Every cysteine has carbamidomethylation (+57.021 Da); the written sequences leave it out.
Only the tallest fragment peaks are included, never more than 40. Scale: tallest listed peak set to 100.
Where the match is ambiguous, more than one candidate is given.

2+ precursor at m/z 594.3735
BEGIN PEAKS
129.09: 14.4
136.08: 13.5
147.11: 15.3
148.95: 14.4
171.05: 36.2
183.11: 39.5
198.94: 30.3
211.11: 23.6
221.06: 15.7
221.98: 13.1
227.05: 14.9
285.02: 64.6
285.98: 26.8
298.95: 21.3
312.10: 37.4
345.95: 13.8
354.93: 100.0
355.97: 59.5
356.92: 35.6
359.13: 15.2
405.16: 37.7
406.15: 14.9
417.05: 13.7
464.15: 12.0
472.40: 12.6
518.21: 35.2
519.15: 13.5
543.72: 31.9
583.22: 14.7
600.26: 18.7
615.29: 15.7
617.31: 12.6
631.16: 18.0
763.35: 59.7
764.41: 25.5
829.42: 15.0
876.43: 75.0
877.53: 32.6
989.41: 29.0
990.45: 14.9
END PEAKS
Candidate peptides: {"TPLLYQLLVK": "99%"}
Modifications: none
Theoretical neutral mass: 1186.7325 Da
Explained intensity: 43%
Cleavages seen: 8 of 9
Protein match: Uncharacterized protein (Tery_0702, Q118D8)
Order taken from the database: L8-V9
Peak labels:
876.43 y7
763.35 y6
312.10 b3
171.05 a2
877.53 y7 13C
543.72 y9 2+
198.94 b2
989.41 y8
764.41 y6 13C
600.26 y5
147.11 y1
359.13 y3
829.42 b7
990.45 y8 13C
583.22 y5-NH3
136.08 imm Y
472.40 y4

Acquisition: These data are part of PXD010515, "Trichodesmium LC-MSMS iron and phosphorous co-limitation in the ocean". Biological source: Trichodesmium erythraeum IMS101. Recorded for this sample: strain: IMS101. Enzyme: trypsin. Mass spectrometer: Orbitrap Fusion. Fragments were measured at unit resolution, so match them within 0.5 m/z.